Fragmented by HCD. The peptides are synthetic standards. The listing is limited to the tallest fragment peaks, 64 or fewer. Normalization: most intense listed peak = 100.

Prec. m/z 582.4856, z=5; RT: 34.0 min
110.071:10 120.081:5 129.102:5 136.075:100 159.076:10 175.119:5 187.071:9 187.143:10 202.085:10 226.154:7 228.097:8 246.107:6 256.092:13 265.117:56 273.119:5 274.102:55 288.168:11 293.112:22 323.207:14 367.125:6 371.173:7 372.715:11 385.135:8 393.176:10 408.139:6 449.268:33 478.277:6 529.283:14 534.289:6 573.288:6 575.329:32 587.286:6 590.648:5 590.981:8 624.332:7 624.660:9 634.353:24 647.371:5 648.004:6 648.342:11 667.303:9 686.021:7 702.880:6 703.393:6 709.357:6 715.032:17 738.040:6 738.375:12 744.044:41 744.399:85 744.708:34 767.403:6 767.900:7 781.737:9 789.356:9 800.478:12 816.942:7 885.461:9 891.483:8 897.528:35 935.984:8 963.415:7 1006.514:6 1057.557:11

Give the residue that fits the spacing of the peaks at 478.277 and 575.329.
The spacing comes out at 97.052. That corresponds to proline (P), residue mass 97.053.

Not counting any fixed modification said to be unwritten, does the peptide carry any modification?
Yes (carbamidomethylation on C18).

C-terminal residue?
R, arginine.

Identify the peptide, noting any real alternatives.
YEDGTISSNATHVEHPLC(cam)PPKPGFVR, near certain, 99%

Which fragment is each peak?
[(175.119, "y1+"), (478.277, "y4+"), (575.329, "y5+"), (288.168, "y5++"), (800.478, "y7+"), (897.528, "y8+"), (449.268, "y8++"), (1057.557, "y9+"), (529.283, "y9++"), (634.353, "y11++"), (702.880, "y12++"), (767.403, "y13++"), (816.942, "y14++"), (885.461, "y15++"), (590.648, "y15+++"), (935.984, "y16++"), (624.332, "y16+++"), (648.004, "y17+++"), (686.021, "y18+++"), (715.032, "y19+++"), (744.044, "y20+++"), (781.737, "y21+++"), (293.112, "b2+"), (408.139, "b3+"), (265.117, "a2+"), (159.076, "int. GT"), (226.154, "int. PK"), (256.092, "int. DGT-H2O"), (273.119, "int. SNA"), (274.102, "int. DGT"), (323.207, "int. PPK"), (371.173, "int. PLC(cam)"), (110.071, "imm H"), (120.081, "imm F"), (136.075, "imm Y"), (590.981, "y15+++ isotope"), (624.660, "y16+++ isotope"), (648.342, "y17+++ isotope"), (767.900, "y13++ isotope")]